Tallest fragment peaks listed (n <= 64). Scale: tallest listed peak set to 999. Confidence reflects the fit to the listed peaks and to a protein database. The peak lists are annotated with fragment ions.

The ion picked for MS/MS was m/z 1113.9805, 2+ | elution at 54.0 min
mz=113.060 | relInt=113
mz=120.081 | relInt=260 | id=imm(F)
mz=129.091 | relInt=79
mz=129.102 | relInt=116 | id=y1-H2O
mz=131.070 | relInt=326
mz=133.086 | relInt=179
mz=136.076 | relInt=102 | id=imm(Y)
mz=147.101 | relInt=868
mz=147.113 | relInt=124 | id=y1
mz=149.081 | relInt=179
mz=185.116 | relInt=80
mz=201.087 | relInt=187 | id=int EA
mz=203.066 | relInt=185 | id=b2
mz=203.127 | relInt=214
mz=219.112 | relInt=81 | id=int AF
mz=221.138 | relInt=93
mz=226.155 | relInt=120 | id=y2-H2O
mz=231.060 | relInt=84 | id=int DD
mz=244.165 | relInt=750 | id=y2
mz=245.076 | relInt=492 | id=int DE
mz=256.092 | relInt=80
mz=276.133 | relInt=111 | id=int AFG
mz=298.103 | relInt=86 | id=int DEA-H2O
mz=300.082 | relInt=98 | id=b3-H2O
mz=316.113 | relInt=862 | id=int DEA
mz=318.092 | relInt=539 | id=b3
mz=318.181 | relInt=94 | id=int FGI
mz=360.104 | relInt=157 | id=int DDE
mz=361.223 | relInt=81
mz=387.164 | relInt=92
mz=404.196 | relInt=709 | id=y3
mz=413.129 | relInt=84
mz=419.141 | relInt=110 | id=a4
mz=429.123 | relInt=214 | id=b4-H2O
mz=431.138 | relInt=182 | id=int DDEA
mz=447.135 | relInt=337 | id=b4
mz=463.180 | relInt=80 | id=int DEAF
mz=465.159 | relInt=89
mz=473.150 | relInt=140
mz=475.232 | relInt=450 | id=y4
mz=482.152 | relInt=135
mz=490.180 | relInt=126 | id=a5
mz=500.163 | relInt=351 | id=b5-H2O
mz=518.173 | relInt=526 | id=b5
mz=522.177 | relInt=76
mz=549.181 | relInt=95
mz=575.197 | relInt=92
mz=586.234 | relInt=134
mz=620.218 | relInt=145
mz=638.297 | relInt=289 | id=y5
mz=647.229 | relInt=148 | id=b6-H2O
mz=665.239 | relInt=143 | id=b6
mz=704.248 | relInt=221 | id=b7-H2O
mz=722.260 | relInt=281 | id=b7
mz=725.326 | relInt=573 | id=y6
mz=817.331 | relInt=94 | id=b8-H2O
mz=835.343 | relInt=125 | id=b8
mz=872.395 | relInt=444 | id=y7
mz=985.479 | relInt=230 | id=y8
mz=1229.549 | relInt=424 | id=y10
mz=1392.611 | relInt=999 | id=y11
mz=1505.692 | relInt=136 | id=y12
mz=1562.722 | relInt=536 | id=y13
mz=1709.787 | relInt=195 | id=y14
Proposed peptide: SDDEAFGIYDELFSYAC[Carbamidomethyl]PK
Probability correct: 99%
Calculated mass: 2225.9463 Da; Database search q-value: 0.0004

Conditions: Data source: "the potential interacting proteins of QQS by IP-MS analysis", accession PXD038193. Taxonomy: Arabidopsis thaliana. Sample conditions: material: anthers; time: flower stage 12-15; genotype: wild type; extract: anti-FLAG immunoprecipitation. Digestion of the proteins employed trypsin. Recorded with HCD fragmentation (instrument: LTQ).